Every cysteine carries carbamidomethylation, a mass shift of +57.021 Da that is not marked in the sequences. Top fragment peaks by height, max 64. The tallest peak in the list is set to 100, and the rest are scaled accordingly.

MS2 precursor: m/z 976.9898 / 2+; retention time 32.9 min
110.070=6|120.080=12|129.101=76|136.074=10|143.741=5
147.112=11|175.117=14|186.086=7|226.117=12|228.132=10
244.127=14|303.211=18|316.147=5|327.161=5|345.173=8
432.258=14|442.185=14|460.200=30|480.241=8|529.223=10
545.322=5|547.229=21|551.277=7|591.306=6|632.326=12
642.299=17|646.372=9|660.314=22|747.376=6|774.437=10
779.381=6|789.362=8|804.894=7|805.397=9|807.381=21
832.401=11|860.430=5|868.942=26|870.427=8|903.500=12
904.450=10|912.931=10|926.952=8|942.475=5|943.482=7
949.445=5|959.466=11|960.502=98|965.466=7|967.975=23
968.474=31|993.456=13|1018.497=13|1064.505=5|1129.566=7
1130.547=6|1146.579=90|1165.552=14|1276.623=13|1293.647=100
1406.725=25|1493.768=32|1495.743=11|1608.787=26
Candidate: TDKDSLFWGEQTIERK
Chance of being right: 0.99
Calculated monoisotopic mass: 1951.9640 Da; Mass error: +0.6 ppm; Intensity explained: 78%; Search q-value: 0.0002; Measured neutral mass: 1951.965 Da
Identified fragments:
110.070=6 ?|120.080=12 imm F|129.101=76 y1-H2O|136.074=10 ?|143.741=5 ?
147.112=11 y1|175.117=14 ?|186.086=7 ?|226.117=12 ?|228.132=10 ?
244.127=14 internal-DK|303.211=18 y2|316.147=5 internal-DSL|327.161=5 b3-H2O|345.173=8 b3
432.258=14 y3|442.185=14 b4-H2O|460.200=30 b4|480.241=8 ?|529.223=10 b5-H2O
545.322=5 ?|547.229=21 b5|551.277=7 ?|591.306=6 ?|632.326=12 ?
642.299=17 b6-H2O|646.372=9 ?|660.314=22 b6|747.376=6 y12²⁺|774.437=10 y6
779.381=6 a7|789.362=8 b7-H2O|804.894=7 y13²⁺|805.397=9 y13²⁺ 13C|807.381=21 b7
832.401=11 ?|860.430=5 y14-NH3²⁺|868.942=26 y14²⁺|870.427=8 ?|903.500=12 ?
904.450=10 ?|912.931=10 ?|926.952=8 ?|942.475=5 ?|943.482=7 y8-NH3
949.445=5 ?|959.466=11 ?|960.502=98 y8|965.466=7 a8|967.975=23 p-H2O²⁺
968.474=31 p-NH3²⁺|993.456=13 b8|1018.497=13 ?|1064.505=5 ?|1129.566=7 y9-NH3
1130.547=6 ?|1146.579=90 y9|1165.552=14 ?|1276.623=13 y10-NH3|1293.647=100 y10
1406.725=25 y11|1493.768=32 y12|1495.743=11 ?|1608.787=26 y13

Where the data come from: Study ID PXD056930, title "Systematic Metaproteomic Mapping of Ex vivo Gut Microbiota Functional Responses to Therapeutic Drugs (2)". Sample details: organism: human gut metagenome; material: feces (ex vivo cultured gut microbiota). Peptides were generated by digestion with trypsin. Acquired on Orbitrap Exploris 480 with HCD.